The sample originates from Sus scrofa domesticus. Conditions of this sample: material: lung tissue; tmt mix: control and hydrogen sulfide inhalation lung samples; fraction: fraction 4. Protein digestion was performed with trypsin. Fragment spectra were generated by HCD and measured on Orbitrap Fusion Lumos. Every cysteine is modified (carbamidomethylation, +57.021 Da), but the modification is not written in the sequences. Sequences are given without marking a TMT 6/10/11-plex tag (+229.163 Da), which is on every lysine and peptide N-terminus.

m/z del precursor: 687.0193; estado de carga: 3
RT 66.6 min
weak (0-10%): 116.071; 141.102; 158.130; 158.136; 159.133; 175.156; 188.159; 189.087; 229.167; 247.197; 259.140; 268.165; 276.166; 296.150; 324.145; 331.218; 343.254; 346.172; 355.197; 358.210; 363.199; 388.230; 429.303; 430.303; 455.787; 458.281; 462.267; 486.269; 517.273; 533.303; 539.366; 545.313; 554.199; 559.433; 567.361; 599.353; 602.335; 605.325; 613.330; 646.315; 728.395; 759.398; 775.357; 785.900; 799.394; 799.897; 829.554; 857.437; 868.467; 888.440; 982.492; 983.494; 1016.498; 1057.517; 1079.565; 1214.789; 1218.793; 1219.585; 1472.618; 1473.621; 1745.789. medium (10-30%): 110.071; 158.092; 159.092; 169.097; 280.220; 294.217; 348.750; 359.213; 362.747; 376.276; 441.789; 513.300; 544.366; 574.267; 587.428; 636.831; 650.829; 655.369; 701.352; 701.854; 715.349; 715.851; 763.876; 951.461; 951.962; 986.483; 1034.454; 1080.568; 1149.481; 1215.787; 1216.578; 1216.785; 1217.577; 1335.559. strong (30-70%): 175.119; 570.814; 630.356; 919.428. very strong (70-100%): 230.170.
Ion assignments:
y1 +R 175.119
y2 +T 276.166
y3 +S 363.199
y4 +V 462.267
y5 +A 533.303
y6 +P 630.356
y7 +E 759.398
y8 +C 919.428
y9 +D 1034.454
y10 +D 1149.481
y11 +W 1335.559
y12 +H 1472.618
b1 +K 587.428
b1 2+ 294.217
b2 2+ +H 362.747
b3 2+ +W 455.787
b4 2+ +D 513.300
b5 2+ +D 570.814
b6 2+ +C 650.829
b7 2+ +E 715.349
b8 2+ +P 763.876
b9 2+ +A 799.394
y1-NH3 158.092
y2-NH3 259.140
y3-NH3 346.172
y6-NH3 613.330
a1 559.433
PAV internal 268.165
PAVS internal 355.197
HWDD internal 554.199
imm(H) 110.071
imm(W) 159.092
cleaved tag 230.170
b7 2+ isotope 715.851
b9 2+ isotope 799.897
y12 isotope 1473.621
Suggested sequence: KHWDDCEPAVSTR
Reliability: firm
Mods: only the fixed ones | Error: +0.1 ppm | Matched intensity: 51% | Bond coverage: 12 of 12 | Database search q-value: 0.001 | Measured neutral mass: 2058.036 Da